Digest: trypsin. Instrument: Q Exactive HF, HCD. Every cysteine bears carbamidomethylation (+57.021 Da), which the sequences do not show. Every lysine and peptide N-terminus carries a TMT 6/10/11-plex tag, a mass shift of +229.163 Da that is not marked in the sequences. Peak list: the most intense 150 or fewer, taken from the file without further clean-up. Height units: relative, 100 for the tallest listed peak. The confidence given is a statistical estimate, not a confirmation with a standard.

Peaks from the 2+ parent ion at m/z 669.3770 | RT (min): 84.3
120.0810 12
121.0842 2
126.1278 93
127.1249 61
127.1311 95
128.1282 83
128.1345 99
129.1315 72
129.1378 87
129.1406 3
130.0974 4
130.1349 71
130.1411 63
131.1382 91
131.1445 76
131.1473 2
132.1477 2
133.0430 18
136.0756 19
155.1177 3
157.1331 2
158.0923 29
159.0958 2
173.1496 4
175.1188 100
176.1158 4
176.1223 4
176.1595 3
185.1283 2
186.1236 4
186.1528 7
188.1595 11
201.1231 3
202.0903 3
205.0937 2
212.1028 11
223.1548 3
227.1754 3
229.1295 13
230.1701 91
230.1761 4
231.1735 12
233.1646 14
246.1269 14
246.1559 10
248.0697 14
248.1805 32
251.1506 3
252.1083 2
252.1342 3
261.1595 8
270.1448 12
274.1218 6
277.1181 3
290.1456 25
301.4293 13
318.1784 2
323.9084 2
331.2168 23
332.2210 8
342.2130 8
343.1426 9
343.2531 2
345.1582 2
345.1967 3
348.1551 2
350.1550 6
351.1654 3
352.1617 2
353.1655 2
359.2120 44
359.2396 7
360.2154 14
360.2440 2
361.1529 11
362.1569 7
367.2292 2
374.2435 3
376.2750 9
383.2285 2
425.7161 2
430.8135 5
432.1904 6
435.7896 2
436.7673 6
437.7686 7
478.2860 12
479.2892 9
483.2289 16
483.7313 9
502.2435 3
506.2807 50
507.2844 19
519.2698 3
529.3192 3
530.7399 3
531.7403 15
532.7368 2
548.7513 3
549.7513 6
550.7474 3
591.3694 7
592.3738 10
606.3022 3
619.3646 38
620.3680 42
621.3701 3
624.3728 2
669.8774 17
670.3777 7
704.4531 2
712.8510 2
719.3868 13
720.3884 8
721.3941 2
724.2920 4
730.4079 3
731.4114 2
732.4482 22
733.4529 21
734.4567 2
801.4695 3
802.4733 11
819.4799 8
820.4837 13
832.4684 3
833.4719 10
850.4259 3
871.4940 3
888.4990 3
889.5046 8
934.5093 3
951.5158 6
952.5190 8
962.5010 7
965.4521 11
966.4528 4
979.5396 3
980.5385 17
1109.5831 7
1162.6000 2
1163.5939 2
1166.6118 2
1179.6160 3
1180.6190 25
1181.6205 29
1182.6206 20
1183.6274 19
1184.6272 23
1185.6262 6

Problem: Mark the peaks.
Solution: 120.0810 = Imm-F, 121.0842 = Imm-F M+1, 126.1278 = reporter, 127.1249 = reporter, 127.1311 = reporter, 128.1282 = reporter, 128.1345 = reporter, 129.1315 = reporter, 129.1378 = reporter, 129.1406 = reporter, 130.1349 = reporter, 130.1411 = reporter, 131.1382 = reporter, 131.1445 = reporter, 131.1473 = reporter, 132.1477 = reporter M+1, 133.0430 = Imm-C(cam), 158.0923 = y1-17, 159.0958 = y1-17 M+1, 175.1188 = y1, 176.1223 = y1 M+1, 229.1295 = y2-17, 230.1701 = intact tag, 231.1735 = intact tag M+1, 246.1559 = y2, 331.2168 = a1, 332.2210 = a1 M+1, 342.2130 = y3-17, 343.1426 = internal-LSC-18, 345.1582 = internal-CLA, 359.2120 = b1, 359.2396 = y3, 360.2154 = b1 M+1, 360.2440 = y3 M+1, 361.1529 = internal-LSC, 374.2435 = internal-FIL, 432.1904 = internal-SCLA, 478.2860 = a2, 502.2435 = y4-17, 506.2807 = b2, 507.2844 = b2 M+1, 519.2698 = y4, 591.3694 = a3, 606.3022 = y5, 619.3646 = b3, 704.4531 = a4, 719.3868 = y6, 720.3884 = y6 M+1, 721.3941 = y6 M+2, 732.4482 = b4, 801.4695 = b5-18, 819.4799 = b5, 832.4684 = y7, 979.5396 = y8

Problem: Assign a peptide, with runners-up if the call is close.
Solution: EFILSCLAR
Estimated probability: 0.99

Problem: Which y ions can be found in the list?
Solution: y1, y2, y3, y4, y5, y6, y7 and y8.

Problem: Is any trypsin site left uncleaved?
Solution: No missed sites.

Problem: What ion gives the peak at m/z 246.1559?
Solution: mz=246.1559; ion=y2; description=the last 2 residues (AR), charge 1+